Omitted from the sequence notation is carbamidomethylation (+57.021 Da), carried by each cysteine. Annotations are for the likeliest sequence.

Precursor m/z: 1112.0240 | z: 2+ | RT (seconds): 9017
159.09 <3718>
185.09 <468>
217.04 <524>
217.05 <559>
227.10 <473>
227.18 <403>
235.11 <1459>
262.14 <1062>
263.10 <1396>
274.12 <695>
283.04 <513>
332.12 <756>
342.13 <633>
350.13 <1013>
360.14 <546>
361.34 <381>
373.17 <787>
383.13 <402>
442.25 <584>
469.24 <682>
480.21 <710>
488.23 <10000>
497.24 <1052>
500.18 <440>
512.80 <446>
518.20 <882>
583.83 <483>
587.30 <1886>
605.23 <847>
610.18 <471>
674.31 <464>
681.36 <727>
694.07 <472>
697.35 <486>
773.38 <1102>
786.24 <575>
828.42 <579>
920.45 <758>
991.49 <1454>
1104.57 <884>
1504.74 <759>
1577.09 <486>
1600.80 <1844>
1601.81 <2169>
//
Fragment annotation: [(262.14, "y2 +DK"), (488.23, "y4 +PE"), (587.30, "y5 +V"), (773.38, "y6 +W"), (920.45, "y7 +F"), (991.49, "y8 +A"), (1104.57, "y9 +I"), (1600.80, "y14"), (263.10, "b2 +DF"), (350.13, "b3 +S"), (373.17, "y3-H2O"), (332.12, "b3-H2O"), (518.20, "b4-H2O"), (605.23, "b5-H2O"), (235.11, "a2"), (185.09, "int. SP"), (227.10, "int. PE"), (274.12, "int. SW"), (342.13, "int. PED"), (497.24, "int. PGDNI"), (159.09, "imm. W"), (1601.81, "y14+i")]
Likeliest peptide: DFSWSPGDNIIAFWVPEDK (confidence 99%)
Modified residues: none
Monoisotopic mass: 2222.0320 Da
Cleavages seen: 10 of 18
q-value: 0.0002
Protein's organism: Sparus aurata

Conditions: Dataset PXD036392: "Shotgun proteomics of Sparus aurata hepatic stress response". The sample derives from Sparus aurata. Label-free shotgun proteomics of gilthead seabream liver to characterise the hepatic stress response. Three separate trials (overcrowding, repeated net handling with air exposure, and hypoxia) each compared a control group with a challenged group in triplicate tanks, with two fish sampled per tank. Sample conditions: material: liver; trial: hypoxia; time: 48 h. Protease: trypsin. Mass spectrometer used: Q Exactive.